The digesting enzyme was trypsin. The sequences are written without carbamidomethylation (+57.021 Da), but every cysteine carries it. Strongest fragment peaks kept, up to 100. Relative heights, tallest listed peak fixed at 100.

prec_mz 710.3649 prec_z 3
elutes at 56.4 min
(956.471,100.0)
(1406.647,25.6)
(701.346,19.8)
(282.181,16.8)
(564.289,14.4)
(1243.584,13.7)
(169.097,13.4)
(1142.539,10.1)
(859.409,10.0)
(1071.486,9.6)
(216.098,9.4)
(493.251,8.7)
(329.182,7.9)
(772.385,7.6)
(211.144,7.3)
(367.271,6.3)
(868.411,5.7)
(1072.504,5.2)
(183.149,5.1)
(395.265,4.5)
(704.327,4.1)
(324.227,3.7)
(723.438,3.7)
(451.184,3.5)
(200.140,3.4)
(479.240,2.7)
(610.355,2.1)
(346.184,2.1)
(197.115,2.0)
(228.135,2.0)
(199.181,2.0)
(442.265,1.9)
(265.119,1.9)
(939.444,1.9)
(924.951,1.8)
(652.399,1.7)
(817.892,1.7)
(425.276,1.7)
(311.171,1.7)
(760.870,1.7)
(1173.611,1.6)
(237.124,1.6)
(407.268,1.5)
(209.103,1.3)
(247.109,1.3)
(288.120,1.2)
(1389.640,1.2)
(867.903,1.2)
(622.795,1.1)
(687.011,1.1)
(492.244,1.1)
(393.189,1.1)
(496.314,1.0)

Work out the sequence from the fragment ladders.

The uncharged mass of the precursor at m/z 710.3649 (3+) is 2128.073 Da.

From a start of water plus a proton (19.018), the y ions read from the C-terminal end:
y 346.184: +327.166 = an unassigned stretch
y 493.251: +147.067 = F
y 564.289: +71.038 = A
y 701.346: +137.057 = H
y 772.385: +71.039 = A
y 859.409: +87.024 = S
y 956.471: +97.062 = P
y 1071.486: +115.015 = D
y 1142.539: +71.053 = A
y 1243.584: +101.045 = T
y 1406.647: +163.063 = Y
Difference between MH+ and the last y ion: 722.43 = an unassigned stretch

b ladder, read from the N-terminal end, beginning with a proton (1.007):
b2 169.097: +168.090 = maybe A + P; order not shown
b3 282.181: +113.084 = L/I
b4 395.265: +113.084 = L/I
b5 496.314: +101.049 = T
b6 610.355: +114.041 = N
b7 723.438: +113.083 = L/I
b 1173.611: +450.173 = an unassigned stretch

Combined: [gap 168.090]LLTNLYTADPSAHAF[gap 327.166]. These steps give only the mass of each gap. Mass does not tell L from I, so L stands for either.

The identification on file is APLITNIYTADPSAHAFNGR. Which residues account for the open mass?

168.090 = AP (calculated 168.090)
327.166 = NGR (calculated 327.166)
Calculated mass 2128.070 Da; observed 2128.073 Da.

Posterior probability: 99%
Fragment assignments: 169.097 = b2, 183.149 = PL-CO internal, 200.140 = NI-CO internal, 209.103 = AH internal, 211.144 = PL internal, 216.098 = TN internal, 228.135 = NI internal, 237.124 = YT-CO internal, 247.109 = YT-H2O internal, 265.119 = YT internal, 282.181 = b3, 288.120 = TAD internal, 311.171 = ITN-H2O internal, 324.227 = PLI internal, 329.182 = ITN internal, 346.184 = y3, 367.271 = a4, 393.189 = PSAH internal, 395.265 = b4, 425.276 = PLIT internal, 442.265 = LITN internal, 451.184 = YTAD internal, 492.244 = TNIY internal, 493.251 = y4, 496.314 = b5, 564.289 = y5, 610.355 = b6, 652.399 = PLITNI internal, 701.346 = y6, 723.438 = b7, 772.385 = y7, 859.409 = y8, 867.903 = y16²⁺, 939.444 = y9-NH3, 956.471 = y9, 1071.486 = y10, 1142.539 = y11, 1173.611 = b11, 1243.584 = y12, 1406.647 = y13